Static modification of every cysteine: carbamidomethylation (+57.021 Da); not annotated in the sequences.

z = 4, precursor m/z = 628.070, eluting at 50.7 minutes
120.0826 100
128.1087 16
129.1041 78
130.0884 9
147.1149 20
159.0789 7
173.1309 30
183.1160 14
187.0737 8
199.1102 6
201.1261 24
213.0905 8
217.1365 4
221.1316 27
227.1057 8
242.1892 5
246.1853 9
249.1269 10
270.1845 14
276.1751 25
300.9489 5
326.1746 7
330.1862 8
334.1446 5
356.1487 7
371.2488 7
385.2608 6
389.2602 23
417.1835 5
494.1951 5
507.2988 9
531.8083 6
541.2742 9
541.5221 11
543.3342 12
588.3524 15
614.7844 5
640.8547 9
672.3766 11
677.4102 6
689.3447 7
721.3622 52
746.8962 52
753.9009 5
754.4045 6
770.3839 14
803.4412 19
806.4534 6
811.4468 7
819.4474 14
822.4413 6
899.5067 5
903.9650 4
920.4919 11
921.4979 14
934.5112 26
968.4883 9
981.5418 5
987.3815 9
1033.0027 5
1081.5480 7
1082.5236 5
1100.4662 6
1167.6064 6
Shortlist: {"VTFPEEYHSEDLKGAEAVFNVK": "99%"}
Theoretical neutral mass: 2508.2173 Da; Protein: Trigger factor (tig, A0A4R9CHU2); Position in protein: 216-237; Neutral mass: 2508.251 Da; Order not fixed by the main ion series: V1-T2, S9-D11, G14-A15, A17-V18, F19-N20
Marked peaks: immonium F at 120.0826 | y1-H2O at 129.1041 | y1-NH3 at 130.0884 | y1 at 147.1149 | a2 at 173.1309 | b2-H2O at 183.1160 | int PE-CO at 199.1102 | b2 at 201.1261 | int TF-CO at 221.1316 | int PE at 227.1057 | int LK at 242.1892 | y2 at 246.1853 | int TF at 249.1269 | b3-H2O at 330.1862 | int PEE at 356.1487 | y4 at 507.2988 | y10 2+ at 531.8083 | y19 4+ at 541.2742 | y19 4+ M+1 at 541.5221 | y11 2+ at 588.3524 | y6 at 677.4102 | y19 3+ at 721.3622 | y14 2+ at 753.9009 | y14 2+ M+1 at 754.4045 | y20 3+ at 770.3839 | y7 at 806.4534 | y15 2+ at 822.4413 | y16 2+ at 903.9650 | y9 at 934.5112 | y17 2+ at 968.4883 | y18 2+ at 1033.0027 | y19 2+ at 1081.5480

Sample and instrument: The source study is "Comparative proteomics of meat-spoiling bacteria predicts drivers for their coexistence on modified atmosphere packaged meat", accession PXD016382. The sample: material: bacterial cells; medium: meat simulation medium; time: exponential growth phase. The sample was digested using trypsin. Mass spectrometer: Q Exactive HF-X. Fragmentation method: HCD.